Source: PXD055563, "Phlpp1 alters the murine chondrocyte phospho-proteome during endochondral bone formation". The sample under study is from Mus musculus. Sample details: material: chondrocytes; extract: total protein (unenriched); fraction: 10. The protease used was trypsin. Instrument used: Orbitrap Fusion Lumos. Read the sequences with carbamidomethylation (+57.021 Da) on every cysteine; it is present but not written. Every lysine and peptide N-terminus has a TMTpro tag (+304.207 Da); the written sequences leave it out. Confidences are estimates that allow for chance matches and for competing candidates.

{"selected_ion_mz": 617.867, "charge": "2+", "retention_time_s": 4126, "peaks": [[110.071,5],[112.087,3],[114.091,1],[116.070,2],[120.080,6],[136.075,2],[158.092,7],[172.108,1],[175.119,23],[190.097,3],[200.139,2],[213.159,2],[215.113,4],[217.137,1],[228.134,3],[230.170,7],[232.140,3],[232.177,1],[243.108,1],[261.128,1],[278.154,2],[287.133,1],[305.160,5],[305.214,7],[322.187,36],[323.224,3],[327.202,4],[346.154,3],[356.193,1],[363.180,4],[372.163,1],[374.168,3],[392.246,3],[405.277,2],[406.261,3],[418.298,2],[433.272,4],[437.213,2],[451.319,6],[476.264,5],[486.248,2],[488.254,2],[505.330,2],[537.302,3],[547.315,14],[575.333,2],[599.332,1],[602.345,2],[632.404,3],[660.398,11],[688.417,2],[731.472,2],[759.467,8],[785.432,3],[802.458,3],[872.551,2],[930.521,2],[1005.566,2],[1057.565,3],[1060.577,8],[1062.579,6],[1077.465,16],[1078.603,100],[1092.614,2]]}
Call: QNLVIMGR
Conf.: 99%
Modified residues: only the fixed ones | Theoretical neutral mass: 1233.7188 Da | Bond coverage: 7 of 7 | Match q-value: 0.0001 | Source protein: Dihydrofolate reductase (Dhfr, P00375) | Protein positions: 48-55 | Neutral mass: 1233.719 Da | Order not shown by the fragments: none
Fragment matches:
* 112.09 = immonium R-17
* 158.09 = y1-17
* 175.12 = y1
* 215.11 = y2-17
* 232.14 = y2
* 305.21 = cleaved tag
* 327.20 = int(NLV)
* 346.15 = y3-17
* 363.18 = y3
* 405.28 = a1
* 433.27 = b1
* 476.26 = y4
* 547.32 = b2
* 575.33 = y5
* 632.40 = a3
* 660.40 = b3
* 688.42 = y6
* 731.47 = a4
* 759.47 = b4
* 785.43 = y7-17
* 802.46 = y7
* 872.55 = b5